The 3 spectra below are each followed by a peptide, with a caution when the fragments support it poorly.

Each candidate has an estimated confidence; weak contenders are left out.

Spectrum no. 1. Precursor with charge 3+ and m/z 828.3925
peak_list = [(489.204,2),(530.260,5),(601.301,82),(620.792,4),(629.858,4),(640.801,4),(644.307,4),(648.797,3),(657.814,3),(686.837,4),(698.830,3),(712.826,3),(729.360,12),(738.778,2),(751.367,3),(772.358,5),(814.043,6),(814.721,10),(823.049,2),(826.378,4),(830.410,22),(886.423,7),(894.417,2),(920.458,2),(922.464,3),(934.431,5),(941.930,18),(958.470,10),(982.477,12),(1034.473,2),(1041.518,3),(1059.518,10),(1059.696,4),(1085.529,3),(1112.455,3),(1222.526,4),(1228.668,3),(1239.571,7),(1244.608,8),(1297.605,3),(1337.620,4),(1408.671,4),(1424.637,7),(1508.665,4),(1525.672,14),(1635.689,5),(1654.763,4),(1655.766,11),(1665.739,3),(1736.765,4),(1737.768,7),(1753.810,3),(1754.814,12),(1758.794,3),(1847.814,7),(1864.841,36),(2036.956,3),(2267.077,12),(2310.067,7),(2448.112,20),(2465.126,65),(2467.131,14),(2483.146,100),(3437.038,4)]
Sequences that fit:
* SQTVSHGGAR(cit)EQGQTQTQPGSGQR: 40%
* SQ(deam)TVSHGGAREQGQTQTQPGSGQR: 35%
* SQTVSHGGAREQ(deam)GQTQTQPGSGQR: 5%
* something else: 20%
Same sequence; the site is what is uncertain.
Precursor neutral mass: 2482.156 Da
Peak assignments (top candidate): 601.301 y6, 729.360 y7, 830.410 y8, 958.470 y9, 1059.518 y10, 530.260 y10 2+, 1244.608 y12, 686.837 y13 2+, 751.367 y14 2+, 1034.473 y20 2+, 982.477 b10, 1239.571 b12, 648.797 b13 2+, 1424.637 b14, 712.826 b14 2+, 1525.672 b15, 1754.814 b17, 941.930 b18 2+, 2036.956 b20, 1041.518 y10-H2O, 1222.526 b12-NH3, 1508.665 b15-NH3, 1736.765 b17-H2O, 1737.768 b17-NH3, 1864.841 b18-H2O, 2483.146 p

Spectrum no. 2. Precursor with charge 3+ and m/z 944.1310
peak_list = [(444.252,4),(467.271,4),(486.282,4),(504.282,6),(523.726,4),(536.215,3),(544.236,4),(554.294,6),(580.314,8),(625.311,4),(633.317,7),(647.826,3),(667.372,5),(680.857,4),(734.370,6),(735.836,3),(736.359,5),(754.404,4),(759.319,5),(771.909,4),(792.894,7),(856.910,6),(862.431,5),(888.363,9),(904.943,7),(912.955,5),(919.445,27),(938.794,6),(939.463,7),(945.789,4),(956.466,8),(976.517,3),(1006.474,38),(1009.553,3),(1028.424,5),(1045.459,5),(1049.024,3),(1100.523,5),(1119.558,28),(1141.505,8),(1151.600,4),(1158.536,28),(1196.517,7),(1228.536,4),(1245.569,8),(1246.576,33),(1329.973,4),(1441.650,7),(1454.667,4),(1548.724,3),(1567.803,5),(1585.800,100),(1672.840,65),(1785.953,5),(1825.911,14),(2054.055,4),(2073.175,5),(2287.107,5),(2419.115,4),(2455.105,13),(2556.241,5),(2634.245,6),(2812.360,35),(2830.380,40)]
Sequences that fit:
* QAESQSQER(cit)ISPQIQLSGQTEQTQK: 90%
PTMs: citrullination on R9; Formula: C115H192N36O47; Precursor neutral mass: 2829.371 Da
Peak assignments: 504.282 y4, 633.317 y5, 734.370 y6, 862.431 y7, 919.445 y8, 1006.474 y9, 1119.558 y10, 680.857 y12 2+, 1585.800 y14, 1672.840 y15, 1785.953 y16, 2287.107 y20, 544.236 b5, 759.319 b7, 888.363 b8, 1045.459 b9, 1158.536 b10, 1245.569 b11, 735.836 b13 2+, 912.955 b16 2+, 956.466 b17 2+, 1049.024 b19 2+, 2556.241 b23, 736.359 y13-NH3 2+, 1567.803 y14-H2O, 2054.055 y18-H2O, 1028.424 b9-NH3, 1141.505 b10-NH3, 1228.536 b11-NH3, 2830.380 p, 667.372 PQIQLS internal

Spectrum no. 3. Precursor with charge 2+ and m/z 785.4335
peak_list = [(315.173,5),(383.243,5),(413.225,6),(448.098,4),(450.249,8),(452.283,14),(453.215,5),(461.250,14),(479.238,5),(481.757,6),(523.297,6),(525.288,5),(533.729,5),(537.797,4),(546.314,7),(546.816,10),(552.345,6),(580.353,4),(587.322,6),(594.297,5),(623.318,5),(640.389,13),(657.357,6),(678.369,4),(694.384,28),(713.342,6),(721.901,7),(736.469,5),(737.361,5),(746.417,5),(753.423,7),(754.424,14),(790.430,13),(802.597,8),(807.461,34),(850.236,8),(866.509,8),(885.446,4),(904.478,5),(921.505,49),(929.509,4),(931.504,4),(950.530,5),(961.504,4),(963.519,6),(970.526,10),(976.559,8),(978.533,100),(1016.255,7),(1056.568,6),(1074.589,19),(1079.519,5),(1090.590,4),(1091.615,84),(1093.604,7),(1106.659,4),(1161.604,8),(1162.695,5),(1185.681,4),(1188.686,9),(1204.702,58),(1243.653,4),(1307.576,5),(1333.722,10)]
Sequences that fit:
* PQLLQNINGIIEAF: 99%
PTMs: none; Formula: C72H116N18O21; Precursor neutral mass: 1568.852 Da
Peak assignments: 479.238 y4, 452.283 b4, 580.353 b5, 694.384 b6, 807.461 b7, 921.505 b8, 978.533 b9, 1091.615 b10, 1204.702 b11, 1333.722 b12, 790.430 b7-NH3, 904.478 b8-NH3, 961.504 b9-NH3, 1074.589 b10-NH3, 552.345 a5, 950.530 a9

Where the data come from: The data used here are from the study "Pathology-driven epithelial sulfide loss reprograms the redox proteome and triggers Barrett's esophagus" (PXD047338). The biological material was derived from Homo sapiens. The study examines protein persulfidation and total proteome changes in esophageal epithelium across healthy squamous, reflux-exposed (GERD) and metaplastic (Barrett's esophagus) tissue from patients. Experimental models altering hydrogen sulfide levels are also used. Recorded for this sample: material: esophageal biopsy. enzyme=trypsin. Mass spectrometer: timsTOF Pro 2.